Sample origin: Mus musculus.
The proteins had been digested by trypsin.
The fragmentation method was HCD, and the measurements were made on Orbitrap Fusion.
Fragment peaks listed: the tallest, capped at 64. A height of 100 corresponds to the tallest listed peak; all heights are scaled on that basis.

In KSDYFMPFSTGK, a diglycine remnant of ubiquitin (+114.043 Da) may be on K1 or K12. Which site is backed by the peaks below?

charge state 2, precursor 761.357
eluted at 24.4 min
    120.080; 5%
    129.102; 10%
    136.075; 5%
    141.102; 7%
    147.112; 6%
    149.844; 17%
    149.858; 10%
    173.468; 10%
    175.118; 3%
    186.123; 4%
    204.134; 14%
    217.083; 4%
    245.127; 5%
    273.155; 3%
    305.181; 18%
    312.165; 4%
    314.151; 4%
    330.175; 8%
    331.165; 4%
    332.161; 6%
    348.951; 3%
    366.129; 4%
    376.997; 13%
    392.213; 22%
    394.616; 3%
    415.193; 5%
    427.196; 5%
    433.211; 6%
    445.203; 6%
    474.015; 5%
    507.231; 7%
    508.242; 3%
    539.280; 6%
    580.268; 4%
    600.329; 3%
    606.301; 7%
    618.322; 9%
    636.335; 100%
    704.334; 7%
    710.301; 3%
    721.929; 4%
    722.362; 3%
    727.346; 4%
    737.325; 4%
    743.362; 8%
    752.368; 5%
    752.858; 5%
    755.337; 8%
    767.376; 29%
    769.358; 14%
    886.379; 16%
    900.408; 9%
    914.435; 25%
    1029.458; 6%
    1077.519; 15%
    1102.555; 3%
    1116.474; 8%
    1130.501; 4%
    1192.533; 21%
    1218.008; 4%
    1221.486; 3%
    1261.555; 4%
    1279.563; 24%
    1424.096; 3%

Putting the modification on K1 matches y6 at 636.335, y7 at 767.376 and y8 at 914.435; putting it on K12 does not. Localized to K1: K[GG]SDYFMPFSTGK.

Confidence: 99%
Fragment assignments:
120.080 → imm. F
129.102 → y1-H2O
136.075 → imm. Y
147.112 → y1
186.123 → y2-H2O
204.134 → y2
245.127 → internal PF
305.181 → y3
312.165 → b2-H2O
314.151 → internal PFS-H2O
330.175 → b2
332.161 → internal PFS
366.129 → internal SDY
392.213 → y4
427.196 → b3-H2O
433.211 → internal PFST
445.203 → b3
539.280 → y5
618.322 → y6-H2O
636.335 → y6
737.325 → b5-H2O
755.337 → b5
767.376 → y7
886.379 → b6
914.435 → y8
1077.519 → y9
1130.501 → b8
1192.533 → y10
1261.555 → y11-H2O
1279.563 → y11